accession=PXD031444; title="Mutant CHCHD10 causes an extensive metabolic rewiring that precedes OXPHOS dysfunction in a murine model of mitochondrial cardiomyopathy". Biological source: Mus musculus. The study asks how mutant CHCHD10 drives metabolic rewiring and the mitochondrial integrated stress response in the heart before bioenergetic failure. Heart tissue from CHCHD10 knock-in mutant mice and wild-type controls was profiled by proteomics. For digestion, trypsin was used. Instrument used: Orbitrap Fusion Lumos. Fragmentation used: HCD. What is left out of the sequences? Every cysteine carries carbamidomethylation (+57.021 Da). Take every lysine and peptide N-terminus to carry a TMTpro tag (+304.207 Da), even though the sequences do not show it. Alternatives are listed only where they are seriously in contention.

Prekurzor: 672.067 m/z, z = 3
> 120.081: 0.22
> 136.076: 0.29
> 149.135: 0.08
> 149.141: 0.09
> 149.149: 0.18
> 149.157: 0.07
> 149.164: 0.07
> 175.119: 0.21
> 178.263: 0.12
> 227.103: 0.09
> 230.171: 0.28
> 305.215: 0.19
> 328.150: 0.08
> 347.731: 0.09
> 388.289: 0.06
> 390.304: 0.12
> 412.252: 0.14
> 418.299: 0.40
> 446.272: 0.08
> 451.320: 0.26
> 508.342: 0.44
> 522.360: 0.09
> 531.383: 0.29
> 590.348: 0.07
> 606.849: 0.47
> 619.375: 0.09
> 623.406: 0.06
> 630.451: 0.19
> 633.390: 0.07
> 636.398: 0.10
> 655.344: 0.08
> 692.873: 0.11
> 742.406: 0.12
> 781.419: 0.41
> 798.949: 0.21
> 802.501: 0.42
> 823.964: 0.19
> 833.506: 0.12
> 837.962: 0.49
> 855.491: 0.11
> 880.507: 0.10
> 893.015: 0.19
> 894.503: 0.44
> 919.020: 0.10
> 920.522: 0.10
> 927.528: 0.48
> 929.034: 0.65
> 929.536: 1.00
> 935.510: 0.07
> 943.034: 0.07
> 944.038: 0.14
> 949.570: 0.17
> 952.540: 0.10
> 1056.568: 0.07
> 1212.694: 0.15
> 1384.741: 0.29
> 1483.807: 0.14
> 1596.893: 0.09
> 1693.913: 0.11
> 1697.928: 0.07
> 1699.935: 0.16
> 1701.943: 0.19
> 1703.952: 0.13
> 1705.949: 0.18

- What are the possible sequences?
  LLVGDFIEESKR
P(correct): 99%

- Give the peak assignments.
  175.119 y1, 347.731 y3 2+, 412.252 y4 2+, 952.540 y5, 1212.694 y7, 606.849 y7 2+, 1384.741 y9, 692.873 y9 2+, 1483.807 y10, 742.406 y10 2+, 1596.893 y11, 798.949 y11 2+, 418.299 b1, 531.383 b2, 630.451 b3, 802.501 b5, 949.570 b6, 935.510 y5-NH3, 390.304 a1, 120.081 imm. F, 305.215 cleaved tag